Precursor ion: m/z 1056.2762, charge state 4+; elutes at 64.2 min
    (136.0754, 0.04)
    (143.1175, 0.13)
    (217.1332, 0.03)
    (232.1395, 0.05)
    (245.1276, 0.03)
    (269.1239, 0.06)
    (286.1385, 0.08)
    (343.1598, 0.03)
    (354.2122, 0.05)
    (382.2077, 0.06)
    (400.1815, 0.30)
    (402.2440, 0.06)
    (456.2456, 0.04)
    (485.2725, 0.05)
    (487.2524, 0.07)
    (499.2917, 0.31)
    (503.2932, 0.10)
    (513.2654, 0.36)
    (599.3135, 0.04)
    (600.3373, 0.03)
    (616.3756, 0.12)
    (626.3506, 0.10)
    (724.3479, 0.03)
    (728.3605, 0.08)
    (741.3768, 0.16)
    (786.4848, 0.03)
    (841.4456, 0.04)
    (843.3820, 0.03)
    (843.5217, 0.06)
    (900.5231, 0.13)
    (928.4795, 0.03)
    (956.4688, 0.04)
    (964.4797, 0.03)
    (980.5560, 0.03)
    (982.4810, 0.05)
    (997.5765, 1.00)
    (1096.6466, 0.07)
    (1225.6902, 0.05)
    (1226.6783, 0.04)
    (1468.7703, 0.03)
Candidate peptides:
#1 (cam)-IDNLIDPGSPFLELSQFAGYQLYDNEEVPGGGIITGIGR, probability 0.40
Labelled peaks:
y11 997.5765
b4 513.2654
y11++ 499.2917
b3 400.1815
b6 741.3768
a1 143.1175
y10 900.5231
y6 616.3756
y5 503.2932
b5 626.3506
b2 286.1385
y12 1096.6466
internal PFLE 487.2524
internal PGGG 269.1239
internal PGGGI 382.2077
y4 402.2440
b9 982.4810
y13 1225.6902
a4 485.2725
y2 232.1395
immonium Y 136.0754
internal DNLI 456.2456
internal PGSPFL 599.3135
y8 786.4848
internal PF 245.1276
b6-NH3 724.3479
internal PFLEL 600.3373
internal DNL 343.1598
b9-H2O 964.4797
internal PF-CO 217.1332
y15 1468.7703
y11-NH3 980.5560

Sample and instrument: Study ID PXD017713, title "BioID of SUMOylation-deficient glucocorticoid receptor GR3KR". Origin (species): Homo sapiens. Experimental condition: strain: Flp-In 293 T-REx; material: cells; genotype: BirA*-GR3KR SUMOylation-deficient glucocorticoid receptor (K277,293,703R), tetracycline-inducible; treatment: dexamethasone; time: 6 h; extract: Strep-Tactin biotin pull-down. The digest was prepared with trypsin. The instrument in this experiment was LTQ Orbitrap Elite; ions were fragmented by HCD.